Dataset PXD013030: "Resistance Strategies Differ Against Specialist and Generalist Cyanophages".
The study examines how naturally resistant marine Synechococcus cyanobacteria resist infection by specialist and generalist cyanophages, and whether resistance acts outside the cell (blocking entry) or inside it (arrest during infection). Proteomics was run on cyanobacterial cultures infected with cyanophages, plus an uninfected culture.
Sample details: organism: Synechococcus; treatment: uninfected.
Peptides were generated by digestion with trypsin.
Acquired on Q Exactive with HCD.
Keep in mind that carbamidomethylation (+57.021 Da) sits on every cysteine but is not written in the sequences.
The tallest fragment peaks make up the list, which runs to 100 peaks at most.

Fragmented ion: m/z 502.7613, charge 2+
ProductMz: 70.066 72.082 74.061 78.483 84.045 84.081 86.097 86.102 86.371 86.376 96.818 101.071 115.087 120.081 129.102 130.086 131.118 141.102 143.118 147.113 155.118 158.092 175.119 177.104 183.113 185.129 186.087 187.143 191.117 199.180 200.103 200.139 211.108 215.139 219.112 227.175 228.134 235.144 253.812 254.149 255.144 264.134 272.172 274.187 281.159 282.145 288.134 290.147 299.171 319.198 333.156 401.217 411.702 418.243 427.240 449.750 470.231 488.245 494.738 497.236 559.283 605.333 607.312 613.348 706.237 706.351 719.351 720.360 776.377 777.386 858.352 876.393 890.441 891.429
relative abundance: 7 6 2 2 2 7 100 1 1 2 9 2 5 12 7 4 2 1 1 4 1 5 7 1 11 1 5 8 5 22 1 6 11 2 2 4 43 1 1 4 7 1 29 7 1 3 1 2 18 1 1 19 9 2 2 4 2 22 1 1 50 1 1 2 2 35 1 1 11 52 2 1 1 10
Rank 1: LNAFASEPR
Probability: 99%
Other possibilities: none found
Modified residues: none
Elemental formula: C44H69N13O14
Calculated monoisotopic mass: 1003.5087 Da
Mass error: -0.6 ppm
Explained intensity: 73%
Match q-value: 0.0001
Order taken from the database: none
Peak assignments: {"Imm-P": 70.066, "Imm-E-H2O": 84.045, "Imm-L/I": 86.097, "Imm-F": 120.081, "y1-NH3+": 158.092, "y1+": 175.119, "internal NA": 186.087, "internal AF-CO": 191.117, "a2+": 200.139, "b2-NH3+": 211.108, "internal AF": 219.112, "b2+": 228.134, "y2-NH3+": 255.144, "y2+": 272.172, "b3-H2O+": 281.159, "b3-NH3+": 282.145, "internal AFA": 290.147, "b3+": 299.171, "internal NAF": 333.156, "y3+": 401.217, "y4-H2O+": 470.231, "y4+": 488.245, "y5+": 559.283, "y6+": 706.351, "y7+": 777.386, "y8+": 891.429}